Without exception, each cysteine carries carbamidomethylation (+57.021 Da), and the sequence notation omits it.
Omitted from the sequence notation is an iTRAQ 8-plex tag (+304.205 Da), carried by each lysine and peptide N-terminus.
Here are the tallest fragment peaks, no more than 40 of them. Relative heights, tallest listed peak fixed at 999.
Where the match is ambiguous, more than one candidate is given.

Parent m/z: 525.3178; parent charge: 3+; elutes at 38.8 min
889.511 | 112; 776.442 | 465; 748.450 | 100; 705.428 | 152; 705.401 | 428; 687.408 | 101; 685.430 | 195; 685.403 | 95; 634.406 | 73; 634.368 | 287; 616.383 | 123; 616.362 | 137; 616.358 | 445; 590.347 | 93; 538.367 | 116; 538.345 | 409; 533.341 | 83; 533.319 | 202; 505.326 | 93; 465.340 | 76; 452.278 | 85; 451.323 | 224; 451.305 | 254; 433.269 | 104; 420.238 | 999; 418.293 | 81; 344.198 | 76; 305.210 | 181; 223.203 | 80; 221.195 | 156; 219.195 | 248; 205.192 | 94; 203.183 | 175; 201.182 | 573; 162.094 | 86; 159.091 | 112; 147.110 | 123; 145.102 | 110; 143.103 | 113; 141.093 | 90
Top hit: DITAALFSK - near certain
Monoisotopic mass: 1572.9337 Da
Precursor mass error: -1.3 ppm
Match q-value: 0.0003
Precursor neutral mass: 1572.932 Da
Stretches of unproven order: none
Ion assignments:
451.323,y1
538.345,y2
685.430,y3
420.238,b1
533.319,b2
634.368,b3
705.401,b4
776.442,b5
889.511,b6
616.362,b3-H2O
687.408,b4-H2O
505.326,a2
748.450,a5
305.210,cleaved tag

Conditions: Derived from Mus musculus. Sample details: material: cultured fibroblast cells; time: 24 h treatment; medium: DMEM with 10% fetal bovine serum; mixed in run: normal NIH-3T3 and Ras-transformed NIH-3T3 cells treated with vehicle (DMSO), geldanamycin, PU-H71 or pochoxime A. Proteolysis: trypsin. The measurements were made on TripleTOF 5600.